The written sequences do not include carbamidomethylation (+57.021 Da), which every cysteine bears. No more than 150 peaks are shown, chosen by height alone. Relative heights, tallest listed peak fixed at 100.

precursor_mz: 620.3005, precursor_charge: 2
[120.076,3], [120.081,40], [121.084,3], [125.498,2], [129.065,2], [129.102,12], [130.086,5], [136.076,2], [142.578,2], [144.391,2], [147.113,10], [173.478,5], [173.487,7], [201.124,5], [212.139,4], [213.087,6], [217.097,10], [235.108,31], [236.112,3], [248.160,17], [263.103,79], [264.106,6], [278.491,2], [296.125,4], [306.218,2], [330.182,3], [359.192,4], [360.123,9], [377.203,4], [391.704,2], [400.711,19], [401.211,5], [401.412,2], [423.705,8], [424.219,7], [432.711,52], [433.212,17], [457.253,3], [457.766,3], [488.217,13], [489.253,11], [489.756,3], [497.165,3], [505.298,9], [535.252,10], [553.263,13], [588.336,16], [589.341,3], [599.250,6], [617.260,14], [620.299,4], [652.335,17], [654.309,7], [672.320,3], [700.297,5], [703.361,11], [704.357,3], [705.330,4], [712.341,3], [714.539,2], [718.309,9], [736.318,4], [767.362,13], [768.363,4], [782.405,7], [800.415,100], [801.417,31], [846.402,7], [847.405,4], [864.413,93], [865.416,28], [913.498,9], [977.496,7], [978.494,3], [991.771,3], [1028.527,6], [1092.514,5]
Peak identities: F immonium 120.081, F immonium 13C 121.084, y1-H2O 129.102, y1-NH3 130.086, y1 147.113, int(PD) 213.087, a2 235.108, a2 13C 236.112, y2 248.160, b2 263.103, b2 13C 264.106, y3-H2O 359.192, int(PDM(ox)) 360.123, y3 377.203, y7-CH4SO²⁺ 400.711, y7-CH4SO²⁺ 13C 401.211, y7-H2O²⁺ 423.705, y7²⁺ 432.711, y7²⁺ 13C 433.212, y8-CH4SO²⁺ 457.253, int(PDM(ox)K) 488.217, y8²⁺ 489.253, y8²⁺ 13C 489.756, y4 505.298, y5-CH4SO 588.336, y5-CH4SO 13C 589.341, int(PDM(ox)KE) 617.260, precursor²⁺ 620.299, y5 652.335, y6-CH4SO 703.361, int(PDM(ox)KET) 718.309, y6 767.362, y6 13C 768.363, y7-CH4SO 800.415, y7-CH4SO 13C 801.417, y7-H2O 846.402, y7-H2O 13C 847.405, y7 864.413, y7 13C 865.416, y8-CH4SO 913.498, y8 977.496, y8 13C 978.494, y9-CH4SO 1028.527
Rank 1: FDLPDM(ox)KETK
ID confidence: firm
Modifications: oxidation on M6
Mass error: +0.9 ppm
Explained intensity: 83%
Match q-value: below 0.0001
Protein's organism: Homo sapiens
Order not shown by the fragments: F1-D2

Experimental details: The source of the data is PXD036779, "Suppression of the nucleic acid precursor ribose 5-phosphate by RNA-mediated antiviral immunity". The sample material stems from Homo sapiens. Experimental condition: strain: HEK293 (PKR suppressed); material: cells; time: 48 h after transfection; extract: GFP-Trap pull-down, tryptic digest. Protease used: trypsin. These spectra were measured on Orbitrap Fusion.